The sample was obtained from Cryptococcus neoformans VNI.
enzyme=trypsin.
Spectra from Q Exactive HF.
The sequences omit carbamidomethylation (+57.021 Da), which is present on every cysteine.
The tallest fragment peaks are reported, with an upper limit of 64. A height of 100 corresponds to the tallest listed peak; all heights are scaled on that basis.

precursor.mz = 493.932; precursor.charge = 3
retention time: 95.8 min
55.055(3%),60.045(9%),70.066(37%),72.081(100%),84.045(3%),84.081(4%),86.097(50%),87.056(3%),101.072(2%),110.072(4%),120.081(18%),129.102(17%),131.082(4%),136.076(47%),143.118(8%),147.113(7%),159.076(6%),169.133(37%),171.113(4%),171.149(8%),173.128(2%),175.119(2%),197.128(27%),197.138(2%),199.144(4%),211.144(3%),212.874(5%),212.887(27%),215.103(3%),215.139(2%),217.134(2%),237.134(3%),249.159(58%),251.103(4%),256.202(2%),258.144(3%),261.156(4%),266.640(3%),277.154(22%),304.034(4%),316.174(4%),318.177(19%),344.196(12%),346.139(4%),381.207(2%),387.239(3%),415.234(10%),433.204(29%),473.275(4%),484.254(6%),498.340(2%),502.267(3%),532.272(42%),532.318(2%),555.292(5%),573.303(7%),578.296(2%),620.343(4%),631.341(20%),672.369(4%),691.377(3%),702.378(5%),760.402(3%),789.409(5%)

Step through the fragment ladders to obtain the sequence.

The precursor at m/z 493.932, charge 3+, has a neutral mass of 1478.774 Da.

With water plus a proton (19.018) as the starting point, the y ladder from the C-terminus reads:
y1 147.113: +128.095 = K
y2 261.156: +114.043 = N
y3 318.177: +57.021 = G
y4 433.204: +115.027 = D
y5 532.272: +99.068 = V
y6 631.341: +99.069 = V
y7 702.378: +71.037 = A
y8 789.409: +87.031 = S
Delta mass, final y ion to intact peptide (MH+): 690.37 = a stretch of undetermined residues

Take a proton (1.007) as the start and read the b series from the N-terminus:
b2 277.154: +276.147 = perhaps L/I + Y (order unknown)
b4 473.275: +196.121 = perhaps P + V (order unknown)
b5 620.343: +147.068 = F
b6 691.377: +71.034 = A

Putting the steps together: <276.147><196.121>FASAVVDGNK. This is not a full sequence.

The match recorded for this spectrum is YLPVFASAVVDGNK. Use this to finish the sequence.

276.147 = YL (calculated 276.147)
196.121 = PV (calculated 196.121)
The peptide's calculated mass is 1478.777 Da.

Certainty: 99%
Marked peaks:
60.045: immonium S
70.066: immonium P
72.081: immonium V
84.081: immonium K-17
86.097: immonium L/I
87.056: immonium N
120.081: immonium F
129.102: y1-18
131.082: y2^2
136.076: immonium Y
143.118: int. AV-28
147.113: y1
159.076: int. AS
169.133: int. PV-28
171.113: int. AV
171.149: int. VV-28
197.128: int. PV
199.144: int. VV
211.144: int. LP
215.103: int. VD
249.159: a2
258.144: int. SAV
261.156: y2
266.640: y5^2
277.154: b2
316.174: y6^2
318.177: y3
344.196: int. PVF
415.234: int. PVFA
433.204: y4
473.275: b4
502.267: int. PVFAS
532.272: y5
573.303: int. PVFASA
620.343: b5
631.341: y6
691.377: b6
702.378: y7
760.402: b7-18
789.409: y8